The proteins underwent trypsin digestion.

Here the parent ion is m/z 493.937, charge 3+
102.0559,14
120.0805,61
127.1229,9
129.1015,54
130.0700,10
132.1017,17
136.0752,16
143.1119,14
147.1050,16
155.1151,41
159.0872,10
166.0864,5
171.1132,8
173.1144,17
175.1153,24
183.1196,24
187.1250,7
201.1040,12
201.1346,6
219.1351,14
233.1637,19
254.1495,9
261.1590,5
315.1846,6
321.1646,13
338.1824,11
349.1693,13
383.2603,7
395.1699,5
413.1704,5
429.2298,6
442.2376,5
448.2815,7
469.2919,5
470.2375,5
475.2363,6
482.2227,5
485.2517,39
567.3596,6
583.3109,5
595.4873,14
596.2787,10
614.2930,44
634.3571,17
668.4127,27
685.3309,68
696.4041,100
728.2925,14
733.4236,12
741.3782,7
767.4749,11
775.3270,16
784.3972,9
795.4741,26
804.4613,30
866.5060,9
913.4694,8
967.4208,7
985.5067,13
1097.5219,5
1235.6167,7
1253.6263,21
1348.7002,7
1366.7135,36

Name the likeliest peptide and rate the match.
IIRPSEVAEFYR [very high]

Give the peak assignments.
y2 338.1824, y3 485.2517, y4 614.2930, y5 685.3309, y6 784.3972, y9 1097.5219, y10 1253.6263, y11 1366.7135, b5 567.3596, b6 696.4041, b7 795.4741, b8 866.5060, y4-H2O 596.2787, y10-H2O 1235.6167, y11-H2O 1348.7002, a6 668.4127, a7 767.4749, int. VA 171.1132, int. RPSE 470.2375, imm E 102.0559, imm F 120.0805, imm Y 136.0752

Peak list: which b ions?
b5, b6, b7 and b8.

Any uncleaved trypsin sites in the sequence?
The peptide contains none.